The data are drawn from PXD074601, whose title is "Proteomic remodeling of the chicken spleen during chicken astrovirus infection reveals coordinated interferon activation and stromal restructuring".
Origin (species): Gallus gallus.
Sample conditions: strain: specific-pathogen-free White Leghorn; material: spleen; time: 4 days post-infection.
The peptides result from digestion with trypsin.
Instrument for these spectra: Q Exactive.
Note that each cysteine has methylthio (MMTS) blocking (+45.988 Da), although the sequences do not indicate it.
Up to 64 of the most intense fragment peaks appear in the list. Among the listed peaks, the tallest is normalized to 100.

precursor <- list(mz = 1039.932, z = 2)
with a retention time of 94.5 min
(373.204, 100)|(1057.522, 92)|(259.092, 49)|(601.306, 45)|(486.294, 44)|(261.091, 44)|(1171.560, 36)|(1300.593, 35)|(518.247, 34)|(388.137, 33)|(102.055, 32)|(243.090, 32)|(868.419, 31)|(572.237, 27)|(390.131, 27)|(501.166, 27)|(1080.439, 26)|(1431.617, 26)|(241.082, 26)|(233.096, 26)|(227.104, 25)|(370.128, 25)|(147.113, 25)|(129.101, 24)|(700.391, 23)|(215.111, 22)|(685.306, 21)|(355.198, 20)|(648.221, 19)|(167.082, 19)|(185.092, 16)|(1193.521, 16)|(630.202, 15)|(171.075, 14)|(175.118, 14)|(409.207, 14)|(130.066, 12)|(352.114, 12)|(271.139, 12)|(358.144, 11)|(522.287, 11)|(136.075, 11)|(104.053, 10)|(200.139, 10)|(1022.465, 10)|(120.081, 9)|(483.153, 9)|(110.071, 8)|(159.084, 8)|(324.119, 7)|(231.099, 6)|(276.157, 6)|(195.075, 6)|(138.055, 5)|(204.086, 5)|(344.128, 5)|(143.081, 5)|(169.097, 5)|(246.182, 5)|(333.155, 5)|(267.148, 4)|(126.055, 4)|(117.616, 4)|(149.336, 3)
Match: EMEEEMENPEMVDLPEK
How sure: 99%
Also possible: none found
Modifications: none
Formula: C85H135N19O35S3
Share of listed intensity explained: 60%
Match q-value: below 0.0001
Residues the ladder does not order: E1-M2, P9-M11, V12-D13
Assignments:
mz,ion
102.055,a1
104.053,imm M
129.101,y1-H2O
147.113,y1
227.104,int(PE)
231.099,int(EE-CO)
233.096,a2
241.082,int(EE-H2O)
259.092,int(EE)
261.091,b2
276.157,y2
355.198,y3-H2O
358.144,int(PEM)
373.204,y3
388.137,int(EEE)
390.131,b3
486.294,y4
501.166,b4-H2O
572.237,int(PEMVD)
630.202,b5-H2O
648.221,b5
700.391,y6
1057.522,y9
1171.560,y10
1300.593,y11